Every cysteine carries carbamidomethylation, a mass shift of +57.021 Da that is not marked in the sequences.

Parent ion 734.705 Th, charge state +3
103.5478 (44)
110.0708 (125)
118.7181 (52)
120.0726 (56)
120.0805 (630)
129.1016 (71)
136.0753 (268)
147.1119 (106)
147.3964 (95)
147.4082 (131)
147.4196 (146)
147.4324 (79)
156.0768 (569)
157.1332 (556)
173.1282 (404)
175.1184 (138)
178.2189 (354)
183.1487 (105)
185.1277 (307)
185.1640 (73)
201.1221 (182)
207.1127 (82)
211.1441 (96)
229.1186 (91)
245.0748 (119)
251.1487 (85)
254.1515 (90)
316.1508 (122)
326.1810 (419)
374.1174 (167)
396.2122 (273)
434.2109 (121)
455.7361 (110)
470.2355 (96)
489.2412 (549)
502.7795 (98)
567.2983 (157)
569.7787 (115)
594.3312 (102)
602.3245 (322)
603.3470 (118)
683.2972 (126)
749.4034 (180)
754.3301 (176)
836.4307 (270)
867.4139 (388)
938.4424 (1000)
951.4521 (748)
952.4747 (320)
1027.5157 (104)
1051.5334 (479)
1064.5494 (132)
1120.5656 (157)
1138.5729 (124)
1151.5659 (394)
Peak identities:
- 156.0768: y1
- 326.1810: y3
- 489.2412: y4
- 602.3245: y5
- 749.4034: y6
- 836.4307: y7
- 951.4521: y8
- 1064.5494: y9
- 1151.5659: y10
- 185.1277: b2
- 867.4139: b9
- 434.2109: b9^2
- 938.4424: b10
- 1051.5334: b11
- 1138.5729: b12
- 569.7787: b12^2
- 251.1487: y2-H2O
- 1120.5656: b12-H2O
- 157.1332: a2
- 173.1282: internal-IS-CO
- 201.1221: internal-IS
- 229.1186: internal-LD
- 316.1508: internal-SLD
- 110.0708: Imm-H
- 120.0805: Imm-F
- 136.0753: Imm-Y
Possible identities:
1. ALGTAAHNMAISLDSFLYGLH: 99%
Calculated monoisotopic mass: 2201.0939 Da
Intensity explained: 70%
Residues the ladder does not order: A1-L2, G3-M9, G19-L20

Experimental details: Fragment spectra were generated by HCD and measured on Orbitrap Fusion ETD. Sample: chemically synthesised peptides.